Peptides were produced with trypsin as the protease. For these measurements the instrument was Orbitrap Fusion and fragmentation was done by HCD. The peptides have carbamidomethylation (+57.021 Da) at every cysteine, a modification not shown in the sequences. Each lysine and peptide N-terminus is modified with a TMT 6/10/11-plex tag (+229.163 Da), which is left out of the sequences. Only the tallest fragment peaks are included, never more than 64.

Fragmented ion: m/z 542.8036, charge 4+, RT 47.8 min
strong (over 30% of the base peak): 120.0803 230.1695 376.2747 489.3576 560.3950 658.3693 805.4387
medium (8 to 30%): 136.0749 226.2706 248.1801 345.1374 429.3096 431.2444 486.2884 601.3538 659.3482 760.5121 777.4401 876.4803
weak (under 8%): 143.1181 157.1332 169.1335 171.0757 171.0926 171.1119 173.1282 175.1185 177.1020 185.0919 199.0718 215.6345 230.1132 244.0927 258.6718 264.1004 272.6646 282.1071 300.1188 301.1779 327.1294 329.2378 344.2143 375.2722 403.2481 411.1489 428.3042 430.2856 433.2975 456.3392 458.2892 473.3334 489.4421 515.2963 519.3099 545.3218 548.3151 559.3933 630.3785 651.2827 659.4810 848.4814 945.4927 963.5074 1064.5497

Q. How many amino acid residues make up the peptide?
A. 17 residues.

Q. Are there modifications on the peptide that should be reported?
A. No, there is none to report.

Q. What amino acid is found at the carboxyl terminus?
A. K, lysine.

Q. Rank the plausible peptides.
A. NSLGGFASTQDTTVALK 99%

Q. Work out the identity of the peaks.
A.
376.27,y1 +K
489.36,y2 +L
560.40,y3 +A
760.51,y5 +TV
344.21,b1 +N
431.24,b2 +S
601.35,b4 +LG
658.37,b5 +G
805.44,b6 +F
876.48,b7 +A
963.51,b8 +S
1064.55,b9 +T
945.49,b8-18
403.25,a2
630.38,a5
777.44,a6
848.48,a7
143.12,internal LG-28
171.11,internal LG
230.11,internal TQ
244.09,internal QD
327.13,internal TQD-18
345.14,internal TQD
120.08,immonium F
230.17,whole tag

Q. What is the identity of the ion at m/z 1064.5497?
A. The peak at m/z 1064.5497 belongs to b9, i.e. the first 9 residues (NSLGGFAST), charge 1+.

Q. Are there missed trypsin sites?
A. The peptide contains none.

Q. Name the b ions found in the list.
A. b1, b2, b4, b5, b6, b7, b8 and b9.